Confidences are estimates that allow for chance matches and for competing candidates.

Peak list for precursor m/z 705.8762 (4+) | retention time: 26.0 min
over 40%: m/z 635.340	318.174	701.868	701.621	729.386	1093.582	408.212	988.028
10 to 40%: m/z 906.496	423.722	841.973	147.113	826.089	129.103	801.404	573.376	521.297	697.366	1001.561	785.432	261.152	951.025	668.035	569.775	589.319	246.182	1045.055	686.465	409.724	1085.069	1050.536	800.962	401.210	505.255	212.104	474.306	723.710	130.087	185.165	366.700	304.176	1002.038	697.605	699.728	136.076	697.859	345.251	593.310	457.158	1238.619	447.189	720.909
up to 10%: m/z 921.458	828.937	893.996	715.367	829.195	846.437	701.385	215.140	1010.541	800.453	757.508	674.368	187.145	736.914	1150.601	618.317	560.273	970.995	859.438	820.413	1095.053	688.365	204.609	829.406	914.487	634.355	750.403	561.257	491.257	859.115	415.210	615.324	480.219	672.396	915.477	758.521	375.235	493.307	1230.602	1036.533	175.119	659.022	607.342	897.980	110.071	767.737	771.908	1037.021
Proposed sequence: RNHLNPNYELEKLREIPDEDVVK - 99%
Chemical formula: C123H198N36O40; Theoretical neutral mass: 2819.4566 Da; Mass error: +6.8 ppm; Matched intensity: 69%; Backbone bonds with an ion: 15 of 22; Order taken from the database: R1-H3, K12-E15, P17-D18, E19-D20
Annotation: 110.071 (imm H); 129.103 (y1-H2O); 130.087 (y1-NH3); 136.076 (imm Y); 147.113 (y1); 204.609 (b3++); 212.104 (int(NP)); 246.182 (y2); 261.152 (b4++); 318.174 (b5++); 345.251 (y3); 366.700 (b6++); 401.210 (y7++); 408.212 (b3); 415.210 (b7-NH3++); 423.722 (b7++); 457.158 (int(PDED)); 505.255 (b8++); 521.297 (b4); 561.257 (b9-NH3++); 569.775 (b9++); 589.319 (y5); 607.342 (a5); 618.317 (b5-NH3); 635.340 (b5); 659.022 (y16+++); 701.621 (prec-NH3++++); 701.868 (prec-NH3++++ M+1); 715.367 (b6-NH3); 720.909 (y12++); 729.386 (y18+++); 785.432 (y13++); 801.404 (y7); 826.089 (b20+++); 829.406 (b7-NH3); 841.973 (y14++); 846.437 (b7); 897.980 (y15-NH3++); 906.496 (y15++); 914.487 (y8); 988.028 (y16++); 1002.038 (b16-NH3++); 1010.541 (b16++); 1036.533 (y17-NH3++); 1045.055 (y17++); 1085.069 (y18-NH3++); 1093.582 (y18++); 1150.601 (y19++); 1238.619 (b20++)
Probably co-isolated: ITNWKEVGGKDEAIVVISR, charge 3, m/z 705.39; its peaks: 175.119 (y1); 215.140 (b2); 375.235 (y3); 474.306 (y4); 573.376 (y5); 1001.561 (y9)

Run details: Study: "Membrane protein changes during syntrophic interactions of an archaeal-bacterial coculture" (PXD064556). The study covers Nitratidesulfovibrio vulgaris str. Hildenborough and Methanococcus maripaludis S2. Recorded for this sample: material: whole cells; medium: CCMA medium, anaerobic, 37 °C; time: stationary phase. Digestion protease: trypsin. The peptide ions were fragmented by HCD; the mass spectrometer was Orbitrap Exploris 480.